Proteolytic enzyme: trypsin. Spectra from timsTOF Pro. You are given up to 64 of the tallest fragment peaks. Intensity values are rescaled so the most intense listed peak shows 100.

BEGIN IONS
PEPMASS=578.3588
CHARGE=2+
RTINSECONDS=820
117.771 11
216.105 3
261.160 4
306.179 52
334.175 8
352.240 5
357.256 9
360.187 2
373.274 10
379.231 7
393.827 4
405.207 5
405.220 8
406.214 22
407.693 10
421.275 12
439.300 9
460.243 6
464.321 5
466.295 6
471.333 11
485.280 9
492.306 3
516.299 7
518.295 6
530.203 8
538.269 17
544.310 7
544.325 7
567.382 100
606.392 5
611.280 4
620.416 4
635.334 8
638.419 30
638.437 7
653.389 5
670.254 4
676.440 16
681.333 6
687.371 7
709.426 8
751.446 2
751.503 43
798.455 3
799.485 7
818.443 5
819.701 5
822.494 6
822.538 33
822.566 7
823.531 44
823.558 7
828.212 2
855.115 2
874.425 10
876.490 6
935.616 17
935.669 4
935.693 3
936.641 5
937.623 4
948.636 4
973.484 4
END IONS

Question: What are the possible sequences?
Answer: [+57.0215]-YLAIAPPIIK (prob. 0.90)

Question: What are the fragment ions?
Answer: 373.274 -> y3, 567.382 -> y5, 638.419 -> y6, 751.503 -> y7, 822.538 -> y8, 935.616 -> y9, 334.175 -> b2, 405.207 -> b3, 518.295 -> b4, 306.179 -> a2, 379.231 -> internal IAPP, 421.275 -> internal PPII